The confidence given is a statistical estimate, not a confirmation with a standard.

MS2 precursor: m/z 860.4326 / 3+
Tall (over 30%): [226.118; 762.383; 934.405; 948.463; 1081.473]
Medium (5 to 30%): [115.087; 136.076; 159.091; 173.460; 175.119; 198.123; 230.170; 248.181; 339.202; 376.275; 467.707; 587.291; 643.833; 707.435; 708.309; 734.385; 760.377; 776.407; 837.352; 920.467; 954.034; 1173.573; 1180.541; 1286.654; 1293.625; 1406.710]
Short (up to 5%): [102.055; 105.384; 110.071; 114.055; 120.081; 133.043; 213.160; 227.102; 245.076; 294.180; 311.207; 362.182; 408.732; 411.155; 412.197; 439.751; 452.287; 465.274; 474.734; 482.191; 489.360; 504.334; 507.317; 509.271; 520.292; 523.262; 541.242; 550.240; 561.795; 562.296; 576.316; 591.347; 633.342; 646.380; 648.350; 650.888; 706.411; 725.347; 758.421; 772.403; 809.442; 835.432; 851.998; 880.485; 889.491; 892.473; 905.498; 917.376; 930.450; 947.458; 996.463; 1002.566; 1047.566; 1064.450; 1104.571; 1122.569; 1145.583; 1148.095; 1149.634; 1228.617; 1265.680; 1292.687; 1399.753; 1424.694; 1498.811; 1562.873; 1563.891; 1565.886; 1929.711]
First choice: [TMT6plex]-TTSGGEWPQILVFPEGTC[Carbamidomethyl]TNR - 0.99
Calculated mass: 2578.2689 Da
Precursor mass error: +2.7 ppm
Explained intensity: 68%
Backbone bonds with an ion: 13 of 20
Protein: Lysophosphatidylcholine acyltransferase 2 (LPCAT2, Q7L5N7)
Residues: 206-226
Species: Homo sapiens
Observed mass: 2578.276 Da
Residues whose order the peaks leave open: T1-G4, P8-Q9, G16-T17, C18-N20
Fragment assignments:
175.119	y1
550.240	y4
708.309	y6
837.352	y7
934.405	y8
467.707	y8++
1081.473	y9
541.242	y9++
1180.541	y10
1293.625	y11
1406.710	y12
576.316	b4
633.342	b5
762.383	b6
948.463	b7
1173.573	b9
1286.654	b10
1399.753	b11
1498.811	b12
917.376	y8-NH3
1064.450	y9-NH3
930.450	b7-H2O
734.385	a6
920.467	a7
1145.583	a9
198.123	int PQ-CO
213.160	int LV
226.118	int PQ
227.102	int PE
339.202	int PQI
412.197	int WPQ
452.287	int PQIL
102.055	E immonium
120.081	F immonium
133.043	C(cam) immonium
159.091	W immonium
230.170	whole tag
Probably mixed in: [TMT6plex]-GLM[Oxidation]VYANQVASDM[Oxidation]MVSLMK[TMT6plex] (3+, m/z 860.11): y1 376.275, y2 507.317, b4 646.380, y4 707.435, b5 809.442, b6 880.485, b10 1292.687

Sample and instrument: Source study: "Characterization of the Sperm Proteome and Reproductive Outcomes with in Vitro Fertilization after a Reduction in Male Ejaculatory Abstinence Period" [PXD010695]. The material is from Homo sapiens. Sample details: material: sperm from semen; clinical group: normal. The proteins had been digested by trypsin. The instrument in this experiment was Orbitrap Fusion; ions were fragmented by HCD.